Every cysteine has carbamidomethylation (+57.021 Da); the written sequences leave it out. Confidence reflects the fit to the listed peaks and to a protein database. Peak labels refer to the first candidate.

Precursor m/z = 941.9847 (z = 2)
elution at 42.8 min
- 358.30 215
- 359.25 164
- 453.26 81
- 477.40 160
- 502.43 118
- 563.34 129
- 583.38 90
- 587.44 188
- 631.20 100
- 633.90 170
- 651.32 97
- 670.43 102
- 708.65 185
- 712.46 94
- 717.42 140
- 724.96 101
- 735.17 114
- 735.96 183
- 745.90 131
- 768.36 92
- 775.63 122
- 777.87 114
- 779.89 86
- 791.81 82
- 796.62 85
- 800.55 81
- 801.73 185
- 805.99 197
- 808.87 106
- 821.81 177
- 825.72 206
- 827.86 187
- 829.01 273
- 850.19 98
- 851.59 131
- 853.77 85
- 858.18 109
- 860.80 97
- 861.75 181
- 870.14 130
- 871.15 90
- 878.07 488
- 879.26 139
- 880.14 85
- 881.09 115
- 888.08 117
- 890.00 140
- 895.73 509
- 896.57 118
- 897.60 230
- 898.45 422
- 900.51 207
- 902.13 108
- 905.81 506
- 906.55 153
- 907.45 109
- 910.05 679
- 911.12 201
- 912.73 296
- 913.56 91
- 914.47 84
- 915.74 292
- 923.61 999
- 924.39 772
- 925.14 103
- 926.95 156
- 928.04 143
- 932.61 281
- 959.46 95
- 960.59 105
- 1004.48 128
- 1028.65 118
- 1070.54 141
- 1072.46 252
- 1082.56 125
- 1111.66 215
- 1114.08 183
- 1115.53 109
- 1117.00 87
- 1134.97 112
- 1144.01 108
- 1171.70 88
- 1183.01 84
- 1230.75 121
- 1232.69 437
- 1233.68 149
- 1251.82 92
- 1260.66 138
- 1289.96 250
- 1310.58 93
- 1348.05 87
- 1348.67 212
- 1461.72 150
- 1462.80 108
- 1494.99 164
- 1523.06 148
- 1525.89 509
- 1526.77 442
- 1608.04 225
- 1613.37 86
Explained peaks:
  358.30 y3
  651.32 b5
  712.46 y6
  796.62 b6-H2O
  825.72 y7
  923.61 y8-NH3
  1171.70 b9
  1232.69 y10
  1233.68 y10 iso1
  1494.99 y12
  1525.89 b12
  1526.77 b12 iso1
  1608.04 y13
Rank 1: M(ox)KIFDYEDIQLIPNK
P(correct): 99%
Molecular formula: C86H135N19O26S
Theoretical neutral mass: 1881.9546 Da
Mass error: +0.1 ppm
Intensity explained: 20%
Protein's organism: Staphylococcus aureus
Observed mass: 1881.955 Da
Stretches of unproven order: M1-K2, F4-D5, Y6-D8, Q10-I12, P13-K15

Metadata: Sample source (organism): Staphylococcus aureus. Sample conditions: genotype: srtA deletion; treatment: albumin bait; extract: albumin pull-down. Digestion of the proteins employed trypsin. Instrument used: LTQ Orbitrap Elite. Fragmentation used: CID. Low-resolution MS/MS; allow 0.5 m/z on fragment masses.